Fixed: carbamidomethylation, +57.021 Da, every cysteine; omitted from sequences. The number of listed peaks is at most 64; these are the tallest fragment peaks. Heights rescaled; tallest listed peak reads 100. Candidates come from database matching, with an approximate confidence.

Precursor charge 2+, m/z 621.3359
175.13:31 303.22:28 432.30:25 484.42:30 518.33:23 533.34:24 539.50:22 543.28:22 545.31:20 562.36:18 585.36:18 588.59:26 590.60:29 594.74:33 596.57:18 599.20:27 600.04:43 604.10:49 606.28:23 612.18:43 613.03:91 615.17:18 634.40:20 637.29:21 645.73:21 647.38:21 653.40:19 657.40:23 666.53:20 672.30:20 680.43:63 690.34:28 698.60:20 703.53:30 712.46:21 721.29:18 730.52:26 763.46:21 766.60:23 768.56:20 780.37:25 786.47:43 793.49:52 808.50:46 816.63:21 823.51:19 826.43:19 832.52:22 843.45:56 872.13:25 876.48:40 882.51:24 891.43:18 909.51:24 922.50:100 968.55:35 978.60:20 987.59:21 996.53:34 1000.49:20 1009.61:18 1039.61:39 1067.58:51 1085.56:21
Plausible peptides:
1. YRELFVTSAR (0.99)
Modifications: none
Elemental formula: C56H88N16O16
Mass error: +0.7 ppm
Share of listed intensity explained: 32%
Bond coverage: 8 of 9
Neutral mass: 1240.657 Da
Explained peaks:
- 922.50: y8+
- 680.43: y6+
- 793.49: y7+
- 1067.58: b9+
- 808.50: b6+
- 612.18: precursor-H2O++
- 996.53: b8+
- 175.13: y1+
- 303.22: b2-NH3+
- 432.30: b3-NH3+
- 533.34: y5+
- 909.51: b7+
- 545.31: b4-NH3+
- 978.60: b8-H2O+
- 891.43: b7-H2O+
- 562.36: b4+

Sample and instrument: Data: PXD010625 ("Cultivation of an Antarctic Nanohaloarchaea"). The sample: run type: fraction series; organism: Candidatus Nanohaloarchaeum antarcticus with Halorubrum lacusprofundi (enrichment co-culture); material: cells (whole cell protein extract); extract: SDS-PAGE gel slice, in-gel trypsin digest; fraction: gel slice below 52 kDa. Digested with trypsin. Measurements were performed with Orbitrap Fusion Lumos as the instrument. Fragments were measured at unit resolution, so match them within 0.5 m/z.